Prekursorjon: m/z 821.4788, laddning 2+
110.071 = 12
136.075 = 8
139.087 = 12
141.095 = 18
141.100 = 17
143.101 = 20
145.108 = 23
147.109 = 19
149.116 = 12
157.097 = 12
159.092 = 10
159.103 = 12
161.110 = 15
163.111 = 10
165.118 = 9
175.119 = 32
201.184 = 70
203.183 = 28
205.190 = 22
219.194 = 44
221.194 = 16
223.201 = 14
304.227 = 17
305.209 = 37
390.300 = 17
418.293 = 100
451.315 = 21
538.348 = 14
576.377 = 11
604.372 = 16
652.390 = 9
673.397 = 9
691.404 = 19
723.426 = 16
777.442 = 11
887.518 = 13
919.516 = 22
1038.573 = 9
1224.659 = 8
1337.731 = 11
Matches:
- [iTRAQ8plex]-LWSLDANSK[iTRAQ8plex] - 99%
Theoretical neutral mass: 1640.9347 Da; Precursor mass error: +5.1 ppm; Explained intensity: 39%; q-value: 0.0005; Source protein: PsbP C-terminal domain-containing protein (PHATRDRAFT_48359, B7G6V4); Protein positions: 187-195; Residues the ladder does not order: L4-D5
Peak labels: 159.092 -> W immonium, 305.209 -> intact tag, 390.300 -> a1+, 418.293 -> b1+, 451.315 -> y1+, 538.348 -> y2+, 576.377 -> a2+, 604.372 -> b2+, 652.390 -> y3+, 673.397 -> b3-H2O+, 691.404 -> b3+, 723.426 -> y4+, 919.516 -> b5+, 1038.573 -> y7+

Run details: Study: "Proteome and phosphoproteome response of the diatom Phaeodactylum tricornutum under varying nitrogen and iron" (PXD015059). The sample was taken from Phaeodactylum tricornutum. Recorded for this sample: material: cells. Proteins were subjected to digestion with trypsin. The data come from LTQ Orbitrap Velos.